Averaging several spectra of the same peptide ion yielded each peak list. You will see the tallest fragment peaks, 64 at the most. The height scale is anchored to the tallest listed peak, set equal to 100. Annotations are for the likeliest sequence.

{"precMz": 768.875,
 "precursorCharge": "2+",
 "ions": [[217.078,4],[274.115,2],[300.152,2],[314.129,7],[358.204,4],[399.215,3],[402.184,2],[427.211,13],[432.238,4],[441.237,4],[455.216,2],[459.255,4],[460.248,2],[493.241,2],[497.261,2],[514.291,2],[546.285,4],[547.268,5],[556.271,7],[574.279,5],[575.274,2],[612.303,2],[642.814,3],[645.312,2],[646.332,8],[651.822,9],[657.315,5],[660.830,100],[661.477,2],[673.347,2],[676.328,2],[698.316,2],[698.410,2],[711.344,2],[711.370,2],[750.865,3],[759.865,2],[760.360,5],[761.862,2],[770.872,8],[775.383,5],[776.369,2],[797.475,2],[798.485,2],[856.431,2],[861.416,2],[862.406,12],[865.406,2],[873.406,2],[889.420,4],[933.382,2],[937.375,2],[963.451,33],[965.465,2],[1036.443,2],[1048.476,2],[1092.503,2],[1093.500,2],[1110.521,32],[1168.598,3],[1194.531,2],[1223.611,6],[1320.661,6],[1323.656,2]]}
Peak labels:
- 432.24: y4
- 547.27: y5 +D
- 646.33: y6 +V
- 775.38: y7 +E
- 862.41: y8 +S
- 963.45: y9 +T
- 1110.52: y10 +F
- 1223.61: y11 +I
- 612.30: y11²⁺
- 1320.66: y12 +P
- 660.83: y12²⁺
- 217.08: b2 +SE
- 314.13: b3 +P
- 427.21: b4 +I
- 574.28: b5 +F
- 1092.50: y10-H2O
- 1093.50: y10-NH3
- 651.82: y12-H2O²⁺
- 556.27: b5-H2O
- 657.32: b6-H2O
- 873.41: b8-H2O
- 399.22: a4
- 546.29: a5
- 759.87: precursor-H2O²⁺
- 760.36: precursor-NH3²⁺
- 358.20: int(PIF)
- 459.26: int(PIFT)
- 575.27: b5 isotope
ID: SEPIFTSEVDN(deam)GLK
Match probability: 0.99
Other possibilities: none in contention
Modified residues: deamidation on N11 | Chemical formula: C67H105N15O26 | Calculated monoisotopic mass: 1535.7355 Da | Explained intensity: 78% | Backbone bonds with an ion: 9 of 13 | Order taken from the database: S1-E2, N11-K14

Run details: The sample material stems from Zea mays. The spectra were recorded with CID fragmentation.